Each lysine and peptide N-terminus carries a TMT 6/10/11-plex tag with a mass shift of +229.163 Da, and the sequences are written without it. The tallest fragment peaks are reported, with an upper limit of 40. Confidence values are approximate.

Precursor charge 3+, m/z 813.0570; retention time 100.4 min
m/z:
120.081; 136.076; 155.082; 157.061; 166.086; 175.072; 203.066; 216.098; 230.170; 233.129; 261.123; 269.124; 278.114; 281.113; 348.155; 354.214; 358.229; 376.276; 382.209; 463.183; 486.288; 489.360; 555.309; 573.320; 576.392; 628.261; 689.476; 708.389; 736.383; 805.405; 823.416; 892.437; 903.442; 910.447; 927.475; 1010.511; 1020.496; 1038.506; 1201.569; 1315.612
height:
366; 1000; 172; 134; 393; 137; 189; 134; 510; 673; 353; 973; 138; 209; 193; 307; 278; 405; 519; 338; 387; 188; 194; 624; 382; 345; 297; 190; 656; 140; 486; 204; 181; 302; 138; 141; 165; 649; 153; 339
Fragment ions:
166.09  y(1) +F
281.11  y(2) +D
628.26  y(5) +PYS
358.23  b(1) +Q
486.29  b(2) +Q
573.32  b(3) +S
736.38  b(4) +Y
823.42  b(5) +S
910.45  b(6) +S
1038.51  b(7) +Q
1201.57  b(8) +Y
1315.61  b(9) +N
555.31  b(3)-H2O
805.41  b(5)-H2O
892.44  b(6)-H2O
1020.50  b(7)-H2O
708.39  a(4)
1010.51  a(7)
155.08  int. PG
157.06  int. SS-H2O
175.07  int. SS
203.07  int. SD
216.10  int. QS
233.13  int. PY-CO
261.12  int. PY
269.12  int. PGN
278.11  int. YN
348.16  int. PYS
382.21  int. NLPG
463.18  int. PYSD
120.08  imm. F
136.08  imm. Y
230.17  cleaved tag
First choice: QQSYSSQYNLPGNLPYSDF
Probability correct: 0.99
Runners-up: -
Molecular formula: C107[13C]4H158N25[15N]O36; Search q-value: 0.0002; Stretches of unproven order: L10-L14, P15-S17

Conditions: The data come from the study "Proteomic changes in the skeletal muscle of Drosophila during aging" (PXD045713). The sample was taken from Drosophila melanogaster. Sample details: run type: fraction series; strain: w1118; material: thorax (skeletal muscle), male; mixed conditions: age 1 week and 8 weeks; fraction: 15. The digesting enzyme was trypsin. Peptides were fragmented with HCD and the spectra were recorded on Orbitrap Fusion.